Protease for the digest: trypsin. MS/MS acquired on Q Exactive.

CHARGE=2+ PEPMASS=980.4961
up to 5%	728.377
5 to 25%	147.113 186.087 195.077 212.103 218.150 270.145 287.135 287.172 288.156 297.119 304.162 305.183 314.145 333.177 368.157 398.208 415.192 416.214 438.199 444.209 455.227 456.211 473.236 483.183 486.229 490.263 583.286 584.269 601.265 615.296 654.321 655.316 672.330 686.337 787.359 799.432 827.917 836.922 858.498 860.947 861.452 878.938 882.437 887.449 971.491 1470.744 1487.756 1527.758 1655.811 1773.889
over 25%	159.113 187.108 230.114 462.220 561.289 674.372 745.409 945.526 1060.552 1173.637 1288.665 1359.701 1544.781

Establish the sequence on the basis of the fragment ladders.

The precursor at m/z 980.4961, charge 2+, has a neutral mass of 1958.978 Da.

y ions: C-terminus first, starting mass water plus a proton (19.018):
y1 147.113: +128.095 = K
y2 218.150: +71.037 = A
y3 333.177: +115.027 = D
y4 462.220: +129.043 = E
y5 561.289: +99.069 = V
y6 674.372: +113.083 = L/I
y7 745.409: +71.037 = A
y8 858.498: +113.089 = L/I
y9 945.526: +87.028 = S
y10 1060.552: +115.026 = D
y11 1173.637: +113.085 = L/I
y12 1288.665: +115.028 = D
y13 1359.701: +71.036 = A
y14 1487.756: +128.055 = Q
y15 1544.781: +57.025 = G
y17 1773.889: +229.108 = a gap, perhaps Q + T
From the final y ion to the full peptide (MH+): 186.10 = a gap, perhaps W, or S + V

b-ion ladder, read starting at the N-terminus, from a single proton (1.007):
b2 187.108: +186.101 = a gap, perhaps S + V
b3 288.156: +101.048 = T
b4 416.214: +128.058 = Q
b5 473.236: +57.022 = G
b7 672.330: +199.094 = a gap, perhaps A + Q
b8 787.359: +115.029 = D

Together the steps give {186.101}TQGQADLDSLALVEDAK, with each open stretch written as its mass. Any L could be I.

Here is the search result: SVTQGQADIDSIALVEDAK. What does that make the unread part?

SV accounts for the 186.101 gap (calc. 186.100).
Whole peptide: calculated 1958.980 Da, measured 1958.978.

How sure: almost certain, 99%
Peak labels: 147.113 y(1)+, 159.113 a(2)+, 186.087 internal QG, 187.108 b(2)+, 212.103 internal TQ-H2O, 218.150 y(2)+, 230.114 internal TQ, 270.145 b(3)-H2O+, 287.135 internal TQG, 288.156 b(3)+, 314.145 internal QGQ, 333.177 y(3)+, 398.208 b(4)-H2O+, 415.192 internal TQGQ, 416.214 b(4)+, 444.209 y(4)-H2O+, 455.227 b(5)-H2O+, 456.211 b(5)-NH3+, 462.220 y(4)+, 473.236 b(5)+, 561.289 y(5)+, 583.286 b(6)-H2O+, 584.269 b(6)-NH3+, 654.321 b(7)-H2O+, 672.330 b(7)+, 674.372 y(6)+, 728.377 y(7)-NH3+, 745.409 y(7)+, 787.359 b(8)+, 827.917 y(16)-H2O++, 836.922 y(16)++, 858.498 y(8)+, 878.938 y(17)-NH3++, 882.437 b(9)-H2O+, 887.449 y(17)++, 945.526 y(9)+, 971.491 precursor-H2O++, 1060.552 y(10)+, 1173.637 y(11)+, 1288.665 y(12)+, 1359.701 y(13)+, 1470.744 y(14)-NH3+, 1487.756 y(14)+, 1527.758 y(15)-NH3+, 1544.781 y(15)+, 1655.811 y(16)-NH3+, 1773.889 y(17)+